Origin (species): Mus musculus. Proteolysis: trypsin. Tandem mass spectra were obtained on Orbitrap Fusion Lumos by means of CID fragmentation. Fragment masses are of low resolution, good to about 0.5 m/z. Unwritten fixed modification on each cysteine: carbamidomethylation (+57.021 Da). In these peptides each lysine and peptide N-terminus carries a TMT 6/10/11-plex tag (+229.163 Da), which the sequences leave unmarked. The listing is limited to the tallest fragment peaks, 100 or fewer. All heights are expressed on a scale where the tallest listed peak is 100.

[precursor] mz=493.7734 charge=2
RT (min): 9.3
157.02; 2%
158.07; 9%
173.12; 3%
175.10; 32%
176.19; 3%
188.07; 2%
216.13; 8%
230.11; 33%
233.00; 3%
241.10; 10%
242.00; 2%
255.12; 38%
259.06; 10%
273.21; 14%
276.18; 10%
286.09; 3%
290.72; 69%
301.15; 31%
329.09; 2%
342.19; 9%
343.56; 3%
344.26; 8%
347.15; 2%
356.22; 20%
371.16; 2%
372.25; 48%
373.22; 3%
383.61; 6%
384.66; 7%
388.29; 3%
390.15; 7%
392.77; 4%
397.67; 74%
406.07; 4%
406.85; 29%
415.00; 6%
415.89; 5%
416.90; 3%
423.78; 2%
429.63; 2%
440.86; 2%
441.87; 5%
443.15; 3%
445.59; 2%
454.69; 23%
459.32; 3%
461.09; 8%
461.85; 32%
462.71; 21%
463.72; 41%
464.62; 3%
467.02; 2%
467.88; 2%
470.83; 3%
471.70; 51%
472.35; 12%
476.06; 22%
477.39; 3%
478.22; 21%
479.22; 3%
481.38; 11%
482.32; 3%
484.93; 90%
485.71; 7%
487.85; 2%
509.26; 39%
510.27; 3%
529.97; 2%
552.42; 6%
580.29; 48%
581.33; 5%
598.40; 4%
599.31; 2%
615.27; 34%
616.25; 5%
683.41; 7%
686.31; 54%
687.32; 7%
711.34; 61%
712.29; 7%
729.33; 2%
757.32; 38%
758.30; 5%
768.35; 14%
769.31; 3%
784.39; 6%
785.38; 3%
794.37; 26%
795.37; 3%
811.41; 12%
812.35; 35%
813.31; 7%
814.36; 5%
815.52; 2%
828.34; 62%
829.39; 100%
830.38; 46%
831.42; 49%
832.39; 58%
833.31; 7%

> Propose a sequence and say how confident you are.
AAHAMTR
Confidence in the match: 0.99

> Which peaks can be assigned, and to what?
484.93 p-H2O 2+; 711.34 b5; 686.31 y6; 372.25 b2; 580.29 b4; 509.26 b3; 812.35 b6; 615.27 y5; 175.10 y1; 301.15 b1; 406.85 b6 2+; 794.37 b6-H2O; 478.22 y4; 356.22 b5 2+; 273.21 a1; 481.38 a3; 259.06 y2-NH3; 276.18 y2; 158.07 y1-NH3; 344.26 a2; 461.09 y4-NH3; 390.15 y3-NH3; 687.32 y6 isotope; 813.31 b6 isotope; 712.29 b5 isotope; 784.39 a6; 581.33 b4 isotope; 616.25 y5 isotope; 510.27 b3 isotope; 479.22 y4 isotope; 373.22 b2 isotope; 795.37 b6-H2O isotope

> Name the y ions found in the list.
y1, y2, y4, y5 and y6.

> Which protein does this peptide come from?
Tropomodulin-4 (Tmod4, Q9JLH8), residues 328 to 334.

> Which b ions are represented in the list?
b1, b2, b3, b4, b5 and b6.